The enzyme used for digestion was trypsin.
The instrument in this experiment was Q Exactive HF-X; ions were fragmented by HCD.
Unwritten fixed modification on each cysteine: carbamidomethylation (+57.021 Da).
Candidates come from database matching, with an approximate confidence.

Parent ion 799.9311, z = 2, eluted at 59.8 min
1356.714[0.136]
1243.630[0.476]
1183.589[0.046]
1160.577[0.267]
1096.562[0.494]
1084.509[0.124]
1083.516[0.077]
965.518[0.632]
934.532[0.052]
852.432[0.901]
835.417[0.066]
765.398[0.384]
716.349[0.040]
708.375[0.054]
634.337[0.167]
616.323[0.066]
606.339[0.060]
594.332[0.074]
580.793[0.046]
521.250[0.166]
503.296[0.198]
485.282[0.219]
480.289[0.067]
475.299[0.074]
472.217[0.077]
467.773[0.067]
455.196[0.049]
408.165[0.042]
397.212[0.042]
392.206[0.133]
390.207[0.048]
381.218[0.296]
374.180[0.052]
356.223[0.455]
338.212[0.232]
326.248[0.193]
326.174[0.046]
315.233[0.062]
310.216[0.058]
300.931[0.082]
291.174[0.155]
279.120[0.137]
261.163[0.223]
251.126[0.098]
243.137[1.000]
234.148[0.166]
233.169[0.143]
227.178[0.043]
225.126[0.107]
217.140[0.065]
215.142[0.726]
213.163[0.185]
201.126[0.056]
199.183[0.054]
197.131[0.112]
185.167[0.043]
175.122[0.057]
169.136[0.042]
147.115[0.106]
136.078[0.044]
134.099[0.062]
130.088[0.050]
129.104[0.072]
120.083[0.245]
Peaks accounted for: 147.115: y1, 234.148: y2, 381.218: y3, 480.289: y4, 594.332: y5, 708.375: y6, 765.398: y7, 852.432: y8, 965.518: y9, 1096.562: y10, 1243.630: y11, 1356.714: y12, 243.137: b2, 356.223: b3, 503.296: b4, 634.337: b5, 129.104: y1-H2O, 130.088: y1-NH3, 225.126: b2-H2O, 338.212: b3-H2O, 485.282: b4-H2O, 616.323: b5-H2O, 215.142: a2, 475.299: a4, 606.339: a5, 199.183: internal II-CO, 201.126: internal IS, 227.178: internal II, 233.169: internal IF-CO, 251.126: internal FM-CO, 261.163: internal IF, 279.120: internal FM, 392.206: internal IFM, 120.083: Imm-F
Assignment: EIIFMISGNNVFSK
Conf.: confident
Formula: C73H115N17O21S; Mass error: +18.9 ppm; Explained intensity: 77%; Backbone bonds with an ion: 12 of 13; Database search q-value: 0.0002; Source protein: Peptide chain release factor 1 (prfA, A0A2R7ZYJ0); Location: 160-173; Order not shown by the fragments: E1-I2